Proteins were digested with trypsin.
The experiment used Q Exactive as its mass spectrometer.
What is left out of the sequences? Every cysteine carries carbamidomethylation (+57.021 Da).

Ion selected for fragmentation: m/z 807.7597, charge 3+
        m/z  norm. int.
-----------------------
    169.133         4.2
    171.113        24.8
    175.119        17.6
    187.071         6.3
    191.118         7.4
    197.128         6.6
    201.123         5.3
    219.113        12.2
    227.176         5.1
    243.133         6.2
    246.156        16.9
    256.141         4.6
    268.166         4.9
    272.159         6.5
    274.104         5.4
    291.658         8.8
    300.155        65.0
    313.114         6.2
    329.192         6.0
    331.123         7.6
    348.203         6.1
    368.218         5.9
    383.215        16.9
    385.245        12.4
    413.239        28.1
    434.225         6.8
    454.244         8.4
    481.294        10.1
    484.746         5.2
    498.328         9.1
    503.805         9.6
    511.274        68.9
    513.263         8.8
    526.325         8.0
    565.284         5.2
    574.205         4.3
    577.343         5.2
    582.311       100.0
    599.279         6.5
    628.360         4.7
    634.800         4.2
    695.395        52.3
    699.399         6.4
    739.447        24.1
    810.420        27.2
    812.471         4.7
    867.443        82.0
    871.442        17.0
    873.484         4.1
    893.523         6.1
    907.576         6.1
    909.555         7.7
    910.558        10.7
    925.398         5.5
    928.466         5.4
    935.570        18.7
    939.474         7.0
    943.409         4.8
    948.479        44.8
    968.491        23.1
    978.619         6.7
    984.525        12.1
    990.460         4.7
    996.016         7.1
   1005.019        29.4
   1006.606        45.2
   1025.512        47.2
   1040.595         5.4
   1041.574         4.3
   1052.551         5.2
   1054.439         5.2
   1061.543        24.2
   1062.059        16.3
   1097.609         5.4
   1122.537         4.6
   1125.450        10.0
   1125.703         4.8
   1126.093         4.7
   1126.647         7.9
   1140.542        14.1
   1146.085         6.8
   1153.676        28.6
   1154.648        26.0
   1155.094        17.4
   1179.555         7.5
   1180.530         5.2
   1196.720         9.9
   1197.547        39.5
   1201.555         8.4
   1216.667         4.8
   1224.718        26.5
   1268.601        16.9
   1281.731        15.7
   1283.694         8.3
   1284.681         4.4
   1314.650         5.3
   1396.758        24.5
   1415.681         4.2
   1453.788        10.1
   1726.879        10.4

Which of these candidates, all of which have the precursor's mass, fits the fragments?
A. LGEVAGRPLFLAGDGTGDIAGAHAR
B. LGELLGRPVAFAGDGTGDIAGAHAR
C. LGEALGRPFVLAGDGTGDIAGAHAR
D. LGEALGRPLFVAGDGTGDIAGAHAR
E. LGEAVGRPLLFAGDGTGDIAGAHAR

LGELLGRPVAFAGDGTGDIAGAHAR, candidate B.

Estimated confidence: confident, 99%
What each peak is: 582.31 = y(6); 867.44 = y(9); 511.27 = y(5); 300.16 = b(3); 695.40 = y(7); 1025.51 = y(11); 1006.61 = b(10); 948.48 = y(20)^2; 1197.55 = y(13); 1005.02 = y(21)^2; 1153.68 = b(11); 413.24 = b(4); 810.42 = y(8); 1224.72 = b(12); 171.11 = b(2); 1396.76 = b(14); 739.45 = b(7); 968.49 = y(10); 935.57 = b(9); 175.12 = y(1); 246.16 = y(2); 383.22 = y(3); 1268.60 = y(14); 1281.73 = b(13); 1140.54 = y(12); 385.25 = a(4); 219.11 = y(4)-17^2; 984.53 = b(21)^2; 1726.88 = b(18); 1453.79 = b(15); 1196.72 = a(12); 503.81 = b(10)^2; 498.33 = a(5); 513.26 = y(11)^2; 291.66 = y(6)^2; 526.33 = b(5); 331.12 = int(GDGT); 1179.56 = y(13)-18; 996.02 = y(21)-18^2; 939.47 = y(20)-18^2; 434.23 = y(9)^2; 1146.09 = y(24)-17^2; 197.13 = int(PV); 272.16 = a(3); 599.28 = y(13)^2; 187.07 = int(GE); 243.13 = int(EL); 348.20 = y(7)^2; 907.58 = a(9); 274.10 = int(DGT); 484.75 = y(10)^2; 1180.53 = y(13)-17; 565.28 = y(6)-17; 577.34 = b(11)^2; 1052.55 = y(22)-18^2; 227.18 = int(LL); 268.17 = int(PVA); 1126.09 = y(23)^2; 256.14 = y(5)^2; 1122.54 = y(12)-18; 634.80 = y(14)^2; 169.13 = int(PV-28); 1415.68 = y(15)